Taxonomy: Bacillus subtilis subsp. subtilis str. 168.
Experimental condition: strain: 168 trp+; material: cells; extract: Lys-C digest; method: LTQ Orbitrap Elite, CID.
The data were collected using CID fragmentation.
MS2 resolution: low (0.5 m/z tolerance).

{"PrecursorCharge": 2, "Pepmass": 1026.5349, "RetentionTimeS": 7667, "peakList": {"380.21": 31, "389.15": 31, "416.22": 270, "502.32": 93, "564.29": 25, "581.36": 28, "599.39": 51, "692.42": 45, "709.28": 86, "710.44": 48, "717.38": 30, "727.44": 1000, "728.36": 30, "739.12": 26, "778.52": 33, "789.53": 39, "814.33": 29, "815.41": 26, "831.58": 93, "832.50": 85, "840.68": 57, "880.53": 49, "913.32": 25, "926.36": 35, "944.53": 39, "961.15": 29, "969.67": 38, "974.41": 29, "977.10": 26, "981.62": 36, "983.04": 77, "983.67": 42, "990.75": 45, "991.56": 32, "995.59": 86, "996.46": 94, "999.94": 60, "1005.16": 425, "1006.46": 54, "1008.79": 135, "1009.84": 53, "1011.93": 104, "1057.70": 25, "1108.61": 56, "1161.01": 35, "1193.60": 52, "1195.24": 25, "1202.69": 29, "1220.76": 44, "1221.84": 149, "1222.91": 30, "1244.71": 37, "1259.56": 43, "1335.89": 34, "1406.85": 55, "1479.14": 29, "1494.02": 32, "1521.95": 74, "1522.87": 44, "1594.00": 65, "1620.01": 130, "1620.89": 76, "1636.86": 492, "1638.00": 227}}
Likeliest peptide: (carb)-GLIYRGEYIINWDPATK 80% or anything else 20%
Observed mass: 2051.055 Da
Identified fragments:
- y4, 416.22
- y6, 717.38
- y7, 831.58
- y8, 944.53
- y9, 1057.70
- y10, 1220.76
- y12, 1406.85
- b8, 995.59
- b9, 1108.61
- b10, 1221.84
- b11, 1335.89
- b12, 1521.95
- b13, 1636.86
- y10-H2O, 1202.69
- b13-NH3, 1620.01
- b10 isotope, 1222.91
- b12 isotope, 1522.87
- b13-NH3 isotope, 1620.89
- b13 isotope, 1638.00